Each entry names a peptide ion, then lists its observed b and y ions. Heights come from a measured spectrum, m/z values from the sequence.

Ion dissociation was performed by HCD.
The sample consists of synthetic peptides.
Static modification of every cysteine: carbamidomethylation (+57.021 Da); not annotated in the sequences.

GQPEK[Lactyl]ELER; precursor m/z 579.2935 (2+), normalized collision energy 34
983.468 / 39 [b8]
875.447 / 999 [y6]
746.404 / 486 [y5]
546.288 / 442 [y4]
417.246 / 168 [y3]
373.706 / 77 [y5^2]
304.162 / 47 [y2]
283.140 / 9 [b3]
186.087 / 31 [b2]
175.119 / 410 [y1]

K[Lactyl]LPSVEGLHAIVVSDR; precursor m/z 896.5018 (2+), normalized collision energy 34
1478.796 / 898 [y14]
1381.743 / 124 [y13]
1294.711 / 113 [y12]
1217.689 / 44 [b11]
1195.643 / 338 [y11]
1066.600 / 351 [y10]
1009.579 / 70 [y9]
896.509 / 492 [b8]
896.495 / 492 [y8]
796.444 / 44 [y15^2]
759.436 / 281 [y7]
739.902 / 999 [y14^2]
691.375 / 101 [y13^2]
688.399 / 136 [y6]
647.859 / 73 [y12^2]
598.325 / 53 [y11^2]
575.315 / 159 [y5]
533.804 / 36 [y10^2]
476.246 / 103 [y4]
448.758 / 29 [b8^2]
448.751 / 29 [y8^2]
411.260 / 41 [b3]
377.178 / 112 [y3]
314.207 / 180 [b2]
175.119 / 375 [y1]

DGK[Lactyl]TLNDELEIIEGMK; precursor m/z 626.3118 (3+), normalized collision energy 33
1176.582 / 57 [y10]
945.416 / 144 [b8]
932.512 / 387 [y8]
819.428 / 999 [y7]
816.373 / 163 [b7]
690.385 / 744 [y6]
587.304 / 80 [b5]
577.301 / 771 [y5]
474.219 / 180 [b4]
464.217 / 501 [y4]
373.172 / 518 [b3]
351.177 / 61 [b6^2]
345.696 / 47 [y6^2]
335.175 / 466 [y3]
278.153 / 109 [y2]
173.056 / 78 [b2]
147.113 / 277 [y1]

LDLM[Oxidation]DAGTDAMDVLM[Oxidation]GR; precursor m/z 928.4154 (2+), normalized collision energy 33
1367.593 / 95 [y13]
1181.529 / 160 [y11]
908.433 / 109 [y8]
706.355 / 181 [y6]
591.328 / 134 [y5]
492.260 / 102 [y4]
489.238 / 139 [b4]
342.202 / 510 [b3]
232.140 / 158 [y2]
229.118 / 999 [b2]
175.119 / 664 [y1]

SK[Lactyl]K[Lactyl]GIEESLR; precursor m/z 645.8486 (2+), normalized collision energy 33
1003.542 / 973 [y8]
803.426 / 999 [y7]
787.420 / 7 [b6]
746.404 / 77 [y6]
658.377 / 5 [b5]
633.320 / 225 [y5]
602.333 / 35 [y9^2]
545.293 / 32 [b4]
504.278 / 112 [y4]
502.275 / 42 [y8^2]
488.271 / 182 [b3]
375.235 / 88 [y3]
288.203 / 30 [y2]
288.155 / 255 [b2]
175.119 / 131 [y1]

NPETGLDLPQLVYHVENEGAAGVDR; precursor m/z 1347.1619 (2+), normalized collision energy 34
1853.914 / 672 [y17]
1515.719 / 373 [y14]
1416.650 / 999 [y13]
1253.587 / 740 [y12]
1116.528 / 502 [y11]
1065.521 / 146 [b10]
1017.460 / 470 [y10]
984.003 / 206 [y18^2]
927.461 / 382 [y17^2]
888.417 / 437 [y9]
840.410 / 189 [b8]
774.374 / 207 [y8]
727.326 / 339 [b7]
645.331 / 664 [y7]
612.299 / 176 [b6]
499.215 / 118 [b5]
446.236 / 128 [y4]
442.193 / 140 [b4]
341.146 / 401 [b3]
212.103 / 408 [b2]
175.119 / 578 [y1]

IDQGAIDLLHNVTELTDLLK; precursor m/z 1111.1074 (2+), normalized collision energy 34
826.430 / 431 [b8]
713.346 / 738 [b7]
485.235 / 540 [b5]
373.281 / 344 [y3]
357.177 / 471 [b3]
260.197 / 500 [y2]
229.118 / 694 [b2]
147.113 / 999 [y1]

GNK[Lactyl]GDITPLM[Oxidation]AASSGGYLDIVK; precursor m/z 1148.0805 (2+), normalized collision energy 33
1638.841 / 274 [y16]
1537.793 / 999 [y15]
1440.740 / 254 [y14]
1327.656 / 263 [y13]
1180.621 / 678 [y12]
1115.540 / 202 [b10]
1109.584 / 703 [y11]
1038.547 / 621 [y10]
951.515 / 310 [y9]
864.483 / 523 [y8]
758.368 / 414 [b7]
629.311 / 147 [b12^2]
544.236 / 321 [b5]
474.292 / 201 [y4]
429.209 / 182 [b4]
372.188 / 725 [b3]
246.181 / 227 [y2]
147.113 / 804 [y1]

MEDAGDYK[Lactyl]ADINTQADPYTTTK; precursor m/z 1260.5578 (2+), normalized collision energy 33
1239.585 / 135 [y11]
896.436 / 117 [y8]
710.372 / 999 [y6]
450.256 / 268 [y4]
376.117 / 85 [b3]
349.208 / 146 [y3]
261.090 / 99 [b2]
147.113 / 106 [y1]

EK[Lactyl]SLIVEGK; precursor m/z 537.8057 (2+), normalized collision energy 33
945.562 / 32 [y8]
745.445 / 999 [y7]
742.435 / 11 [b6]
658.413 / 238 [y6]
643.366 / 18 [b5]
545.329 / 452 [y5]
530.282 / 31 [b4]
473.284 / 49 [y8^2]
432.245 / 724 [y4]
417.198 / 68 [b3]
333.177 / 505 [y3]
330.166 / 153 [b2]
204.134 / 558 [y2]
147.113 / 108 [y1]